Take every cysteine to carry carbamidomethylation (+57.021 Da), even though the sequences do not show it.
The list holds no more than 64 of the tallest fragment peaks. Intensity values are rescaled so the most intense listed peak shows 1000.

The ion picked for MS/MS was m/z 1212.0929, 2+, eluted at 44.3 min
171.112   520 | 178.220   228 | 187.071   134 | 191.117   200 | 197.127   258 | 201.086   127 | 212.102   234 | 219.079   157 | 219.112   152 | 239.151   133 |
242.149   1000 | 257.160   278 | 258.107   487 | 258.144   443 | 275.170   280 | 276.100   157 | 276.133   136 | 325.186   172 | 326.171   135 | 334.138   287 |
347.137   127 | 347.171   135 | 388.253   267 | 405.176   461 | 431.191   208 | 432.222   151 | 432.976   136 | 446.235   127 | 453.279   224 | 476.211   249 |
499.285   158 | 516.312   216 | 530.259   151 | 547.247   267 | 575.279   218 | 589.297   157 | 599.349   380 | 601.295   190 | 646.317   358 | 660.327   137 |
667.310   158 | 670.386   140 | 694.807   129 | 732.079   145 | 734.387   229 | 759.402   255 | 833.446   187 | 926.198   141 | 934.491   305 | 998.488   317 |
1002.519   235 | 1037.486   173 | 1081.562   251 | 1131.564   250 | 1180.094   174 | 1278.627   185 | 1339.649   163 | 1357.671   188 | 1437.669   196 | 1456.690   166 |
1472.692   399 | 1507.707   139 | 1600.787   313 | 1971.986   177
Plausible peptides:
* AVAFGEALKDEFFTYAM[+15.9949]QLQK - 99%
Molecular formula: C112H167N25O33S
Precursor mass error: -6.9 ppm
Bonds covered: 14 of 20
Protein's organism: Flavobacterium johnsoniae
Stretches of unproven order: A1-V2, F4-G5, K9-D10, T14-Y15, A16-M17, Q20-K21
Ion assignments: 171.112: b2, 242.149: b3, 257.160: y2-H2O, 258.107: internal GEA, 258.144: y2-NH3, 275.170: y2, 276.133: internal AFG, 334.138: internal FGE, 347.137: internal AM[+15.9949]Q, 388.253: y3, 405.176: internal AFGE, 446.235: b5, 499.285: y4-NH3, 516.312: y4, 575.279: b6, 599.349: y5-CH4SO, 646.317: b7, 670.386: y6-CH4SO, 734.387: y6, 759.402: b8, 833.446: y7-CH4SO, 934.491: y8-CH4SO, 998.488: y8, 1002.519: b10, 1081.562: y9-CH4SO, 1131.564: b11, 1180.094: prec-CH4SO++, 1278.627: b12, 1357.671: y11-CH4SO, 1472.692: y12-CH4SO, 1600.787: y13-CH4SO

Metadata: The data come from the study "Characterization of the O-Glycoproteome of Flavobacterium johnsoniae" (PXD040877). The sample originates from Flavobacterium johnsoniae UW101. Sample conditions: strain: UW101; material: soluble fraction; extract: SDS-PAGE gel bands, trypsin digest. The digesting enzyme was trypsin. Acquisition was done on Orbitrap Fusion Lumos.